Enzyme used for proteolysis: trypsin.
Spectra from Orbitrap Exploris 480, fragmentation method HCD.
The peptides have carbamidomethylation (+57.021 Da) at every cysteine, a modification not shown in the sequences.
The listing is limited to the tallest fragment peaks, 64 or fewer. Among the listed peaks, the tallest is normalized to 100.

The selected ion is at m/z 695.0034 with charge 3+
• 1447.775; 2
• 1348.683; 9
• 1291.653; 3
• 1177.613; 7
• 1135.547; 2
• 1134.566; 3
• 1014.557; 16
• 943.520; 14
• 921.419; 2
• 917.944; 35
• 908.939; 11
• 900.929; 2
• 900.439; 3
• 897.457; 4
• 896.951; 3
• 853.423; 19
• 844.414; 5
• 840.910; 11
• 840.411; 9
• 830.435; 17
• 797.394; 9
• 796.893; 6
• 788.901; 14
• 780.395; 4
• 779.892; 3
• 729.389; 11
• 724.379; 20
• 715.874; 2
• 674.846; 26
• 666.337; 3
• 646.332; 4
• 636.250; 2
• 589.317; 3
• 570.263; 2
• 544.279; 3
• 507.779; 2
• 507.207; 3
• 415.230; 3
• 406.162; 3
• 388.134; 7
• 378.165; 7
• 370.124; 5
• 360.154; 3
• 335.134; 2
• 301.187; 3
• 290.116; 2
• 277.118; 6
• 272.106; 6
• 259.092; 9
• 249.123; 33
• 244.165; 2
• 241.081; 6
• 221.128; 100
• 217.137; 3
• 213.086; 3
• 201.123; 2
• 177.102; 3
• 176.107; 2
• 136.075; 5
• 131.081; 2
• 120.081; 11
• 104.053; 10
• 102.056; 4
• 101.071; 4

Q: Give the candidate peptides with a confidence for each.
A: TFEEEVGNYALTGKENGPK 0.99

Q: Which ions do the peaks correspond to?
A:
ion	m/z
y2 +PK	244.165
y3 +G	301.187
y4 +N	415.230
y7 +GKE	729.389
y8 +T	830.435
y9 +L	943.520
y10 +A	1014.557
y10++	507.779
y11 +Y	1177.613
y11++	589.317
y12 +N	1291.653
y12++	646.332
y13 +G	1348.683
y13++	674.846
y14++ +V	724.379
y15++ +E	788.901
y16++ +E	853.423
y17++ +E	917.944
b2 +TF	249.123
b3 +E	378.165
b4 +E	507.207
b5 +E	636.250
y13-NH3++	666.337
y15-H2O++	779.892
y15-NH3++	780.395
y16-H2O++	844.414
y17-H2O++	908.939
b3-H2O	360.154
a2	221.128
int. EE-H2O	241.081
int. EE	259.092
int. FE	277.118
int. GNY	335.134
int. EEE-H2O	370.124
int. EEE	388.134
int. FEE	406.162
Imm-E	102.056
Imm-F	120.081
Imm-Y	136.075

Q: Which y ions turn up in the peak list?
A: y2, y3, y4, y7, y8, y9, y10, y11, y12, y13, y14, y15, y16 and y17.